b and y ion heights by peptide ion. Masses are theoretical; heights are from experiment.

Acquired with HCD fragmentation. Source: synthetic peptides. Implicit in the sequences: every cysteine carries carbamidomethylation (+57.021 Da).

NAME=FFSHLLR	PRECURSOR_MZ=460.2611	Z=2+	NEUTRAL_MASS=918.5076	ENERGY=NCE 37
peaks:
772.446 30 (y6)
625.378 100 (y5)
538.346 31 (y4)
401.287 48 (y3)
386.727 7 (y6++)
313.193 22 (y5++)
295.144 7 (b2)
288.203 20 (y2)
269.677 42 (y4++)
175.119 34 (y1)
//

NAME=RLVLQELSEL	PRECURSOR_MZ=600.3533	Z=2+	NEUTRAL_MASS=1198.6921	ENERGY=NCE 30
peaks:
1068.605 42 (b9)
939.562 45 (b8)
852.530 72 (b7)
739.446 100 (b6)
610.404 41 (b5)
482.345 24 (b4)
470.285 12 (b8++)
370.227 19 (b6++)
369.261 18 (b3)
348.177 9 (y3)
305.705 14 (b5++)
270.192 4 (b2)
261.145 10 (y2)
132.102 36 (y1)
//

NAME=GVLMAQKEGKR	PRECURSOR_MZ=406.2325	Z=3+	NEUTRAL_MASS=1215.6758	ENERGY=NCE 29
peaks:
947.509 5 (y8)
816.469 38 (y7)
745.432 16 (y6)
728.412 3 (b7)
617.373 36 (y5)
530.800 100 (y9++)
521.789 2 (b10++)
489.278 24 (y4)
474.258 91 (y8++)
408.738 69 (y7++)
373.219 8 (y6++)
364.710 16 (b7++)
360.235 15 (y3)
309.190 5 (y5++)
303.214 1 (y2)
270.181 7 (b3)
175.119 16 (y1)
157.097 22 (b2)
//